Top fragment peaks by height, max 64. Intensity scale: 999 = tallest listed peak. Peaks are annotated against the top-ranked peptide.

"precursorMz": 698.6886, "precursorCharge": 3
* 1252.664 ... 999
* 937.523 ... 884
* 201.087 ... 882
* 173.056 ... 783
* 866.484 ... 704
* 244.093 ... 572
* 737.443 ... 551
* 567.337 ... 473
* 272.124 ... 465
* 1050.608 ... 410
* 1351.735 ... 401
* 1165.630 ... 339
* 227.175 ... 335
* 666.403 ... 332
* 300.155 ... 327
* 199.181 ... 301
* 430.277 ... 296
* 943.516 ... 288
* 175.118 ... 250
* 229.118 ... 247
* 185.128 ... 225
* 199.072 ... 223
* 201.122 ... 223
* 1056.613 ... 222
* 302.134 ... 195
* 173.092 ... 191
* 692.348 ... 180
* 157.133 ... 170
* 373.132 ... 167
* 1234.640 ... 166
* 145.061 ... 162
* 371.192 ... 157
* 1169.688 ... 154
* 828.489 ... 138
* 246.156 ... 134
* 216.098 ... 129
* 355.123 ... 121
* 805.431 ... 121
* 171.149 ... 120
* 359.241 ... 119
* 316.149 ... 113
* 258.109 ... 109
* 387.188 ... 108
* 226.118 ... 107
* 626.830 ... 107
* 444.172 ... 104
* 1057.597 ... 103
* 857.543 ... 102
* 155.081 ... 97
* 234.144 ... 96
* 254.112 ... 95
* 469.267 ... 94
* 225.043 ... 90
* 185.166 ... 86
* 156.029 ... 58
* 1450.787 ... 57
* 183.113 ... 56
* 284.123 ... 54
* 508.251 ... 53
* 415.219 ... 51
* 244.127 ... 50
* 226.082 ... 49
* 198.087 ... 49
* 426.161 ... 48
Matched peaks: a(2) (145.06) | LA-CO internal (157.13) | b(2) (173.06) | AE-CO internal (173.09) | y(1) (175.12) | LA internal (185.13) | AE internal (201.09) | EV-CO internal (201.12) | a(3) (216.10) | b(3)-H2O (226.08) | EV internal (229.12) | b(3) (244.09) | y(2) (246.16) | AEA-H2O internal (254.11) | GAE internal (258.11) | AEA internal (272.12) | VSD-H2O internal (284.12) | AEV internal (300.16) | VSD internal (302.13) | SDL internal (316.15) | b(4)-H2O (355.12) | y(3) (359.24) | AAEV internal (371.19) | b(4) (373.13) | SDLA internal (387.19) | EVVS internal (415.22) | b(5)-H2O (426.16) | y(4) (430.28) | b(5) (444.17) | y(9)²⁺ (469.27) | y(5) (567.34) | y(12)²⁺ (626.83) | y(6) (666.40) | y(7) (737.44) | y(8) (866.48) | y(9) (937.52) | y(10) (1050.61) | y(11) (1165.63) | y(12)-H2O (1234.64) | y(12) (1252.66) | y(13) (1351.74) | y(14) (1450.79)
Plausible peptides:
#1 DGAEAAEVVSDLAEAVHAIAR, 99%
Modifications: none
Chemical formula: C88H144N26O33
Calculated monoisotopic mass: 2093.0389 Da
Explained intensity: 80%
Measured neutral mass: 2093.044 Da

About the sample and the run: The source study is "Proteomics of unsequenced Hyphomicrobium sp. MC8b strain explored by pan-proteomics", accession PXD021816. The sample was obtained from Hyphomicrobium sp. MC8b. Experimental condition: strain: MC8b; material: cells; medium: mineral minimal medium; time: exponential phase; genome: PRJEB40967. Proteins were proteolysed with trypsin. Source instrument: Q Exactive HF.